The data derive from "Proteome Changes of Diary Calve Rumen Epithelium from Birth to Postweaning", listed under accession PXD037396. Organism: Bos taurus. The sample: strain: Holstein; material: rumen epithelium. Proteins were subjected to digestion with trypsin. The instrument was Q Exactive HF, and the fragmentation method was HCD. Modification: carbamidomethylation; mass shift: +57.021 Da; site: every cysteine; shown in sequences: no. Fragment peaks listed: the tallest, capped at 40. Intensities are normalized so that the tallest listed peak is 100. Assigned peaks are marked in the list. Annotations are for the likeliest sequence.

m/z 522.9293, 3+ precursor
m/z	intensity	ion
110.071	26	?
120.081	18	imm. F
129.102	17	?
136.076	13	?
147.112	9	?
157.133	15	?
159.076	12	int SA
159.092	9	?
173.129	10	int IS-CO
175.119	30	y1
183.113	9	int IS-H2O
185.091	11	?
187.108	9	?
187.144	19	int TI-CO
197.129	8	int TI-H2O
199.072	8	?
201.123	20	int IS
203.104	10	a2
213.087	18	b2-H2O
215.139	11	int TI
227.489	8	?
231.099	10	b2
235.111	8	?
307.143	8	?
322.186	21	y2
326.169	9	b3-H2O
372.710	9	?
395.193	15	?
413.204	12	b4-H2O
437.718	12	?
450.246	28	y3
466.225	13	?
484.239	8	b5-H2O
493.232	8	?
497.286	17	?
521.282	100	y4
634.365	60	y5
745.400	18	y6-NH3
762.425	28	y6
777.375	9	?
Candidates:
- ETISASSEQLAQFR (high)
PTMs: none
Formula: C66H107N19O25
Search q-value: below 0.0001
Neutral mass: 1565.766 Da